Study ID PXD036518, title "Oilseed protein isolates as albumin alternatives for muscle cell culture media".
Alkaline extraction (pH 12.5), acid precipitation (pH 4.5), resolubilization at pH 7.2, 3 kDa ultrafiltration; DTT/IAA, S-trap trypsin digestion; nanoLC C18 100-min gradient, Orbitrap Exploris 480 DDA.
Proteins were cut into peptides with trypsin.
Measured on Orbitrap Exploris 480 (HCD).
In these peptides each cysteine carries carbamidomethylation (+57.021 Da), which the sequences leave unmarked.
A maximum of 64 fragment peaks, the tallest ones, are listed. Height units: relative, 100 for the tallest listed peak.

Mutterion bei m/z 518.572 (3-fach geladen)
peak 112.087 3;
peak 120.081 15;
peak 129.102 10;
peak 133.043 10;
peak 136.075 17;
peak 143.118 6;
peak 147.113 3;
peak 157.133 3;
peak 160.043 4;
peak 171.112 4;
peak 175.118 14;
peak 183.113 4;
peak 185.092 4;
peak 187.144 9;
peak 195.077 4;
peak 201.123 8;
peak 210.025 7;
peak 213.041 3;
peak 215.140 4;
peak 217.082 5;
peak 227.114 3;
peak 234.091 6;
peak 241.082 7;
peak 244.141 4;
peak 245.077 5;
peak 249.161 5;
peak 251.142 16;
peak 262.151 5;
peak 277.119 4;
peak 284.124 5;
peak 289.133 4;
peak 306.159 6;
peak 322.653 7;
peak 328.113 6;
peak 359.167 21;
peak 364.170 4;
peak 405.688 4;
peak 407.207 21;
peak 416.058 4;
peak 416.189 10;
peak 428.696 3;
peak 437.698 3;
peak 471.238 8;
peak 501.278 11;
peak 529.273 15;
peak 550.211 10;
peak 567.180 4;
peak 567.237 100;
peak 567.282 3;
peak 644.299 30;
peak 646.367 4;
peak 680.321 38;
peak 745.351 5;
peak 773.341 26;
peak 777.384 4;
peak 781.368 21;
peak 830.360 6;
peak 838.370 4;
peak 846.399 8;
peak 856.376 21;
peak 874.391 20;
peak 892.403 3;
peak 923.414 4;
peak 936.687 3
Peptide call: SRN(deam)GIDETICTMR
Chance of being right: 0.99
PTMs: deamidation on N3
Theoretical neutral mass: 1552.6974 Da
Measured neutral mass: 1552.694 Da
Fragment ions:
112.087 → imm R-NH3
133.043 → imm C(cam)
143.118 → int(GI-CO)
171.112 → int(GI)
175.118 → y1+
187.144 → int(TI-CO)
215.140 → int(TI)
217.082 → int(DE-CO)
227.114 → b2-NH3+
244.141 → b2+
245.077 → int(DE)
284.124 → y4++
289.133 → y2-NH3+
306.159 → y2+
322.653 → b6++
359.167 → b3+
407.207 → y3+
416.189 → b4+
428.696 → b8-H2O++
437.698 → b8++
501.278 → a5+
529.273 → b5+
550.211 → y4-NH3+
567.237 → y4+
644.299 → b6+
680.321 → y5+
745.351 → a7+
773.341 → b7+
781.368 → y6+
846.399 → a8+
856.376 → b8-H2O+
874.391 → b8+
892.403 → y7-H2O+